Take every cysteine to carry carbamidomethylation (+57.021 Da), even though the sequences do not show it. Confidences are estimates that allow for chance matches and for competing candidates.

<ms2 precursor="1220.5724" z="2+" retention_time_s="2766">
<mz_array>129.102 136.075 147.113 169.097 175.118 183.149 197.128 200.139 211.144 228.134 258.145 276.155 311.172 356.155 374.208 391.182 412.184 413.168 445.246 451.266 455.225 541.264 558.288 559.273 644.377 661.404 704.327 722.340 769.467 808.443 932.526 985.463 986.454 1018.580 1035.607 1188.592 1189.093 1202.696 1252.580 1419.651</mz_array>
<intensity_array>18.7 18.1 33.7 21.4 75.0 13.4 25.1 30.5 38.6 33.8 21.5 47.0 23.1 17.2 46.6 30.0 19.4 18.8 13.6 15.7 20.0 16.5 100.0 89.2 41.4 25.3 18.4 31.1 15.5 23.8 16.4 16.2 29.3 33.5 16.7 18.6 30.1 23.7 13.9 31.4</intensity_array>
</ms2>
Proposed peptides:
1) NLTNSSSFGLGYNVYTYPAN[+0.9840]EK, probability 90%
Modifications: deamidation on N20
Molecular formula: C109H158N26O38
Calculated mass: 2439.1230 Da
Precursor mass error: +3.0 ppm
Explained intensity: 42%
Cleavages seen: 9 of 21
Measured neutral mass: 2439.130 Da
Residues whose order the peaks leave open: N1-L2, T3-S7, F8-L10, G11-V14, Y15-T16, P18-A19
Ion assignments: 129.102 [y(1)-H2O]; 136.075 [Imm-Y]; 147.113 [y(1)]; 200.139 [a(2)]; 228.134 [b(2)]; 258.145 [y(2)-H2O]; 276.155 [y(2)]; 311.172 [b(3)-H2O]; 391.182 [y(3)]; 413.168 [int(PAN[+0.9840]E)]; 541.264 [y(5)-H2O]; 559.273 [y(5)]; 704.327 [b(7)]; 722.340 [y(6)]; 986.454 [y(8)]; 1419.651 [y(12)]

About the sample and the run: Sample origin: Prevotella intermedia ATCC 25611 = DSM 20706. Recorded for this sample: strain: ATCC 25611; medium: brain-heart infusion and tryptic soy broth with hemin, vitamin K and cysteine; time: 24 h growth. The sample was digested using trypsin. MS used: Orbitrap Fusion Lumos.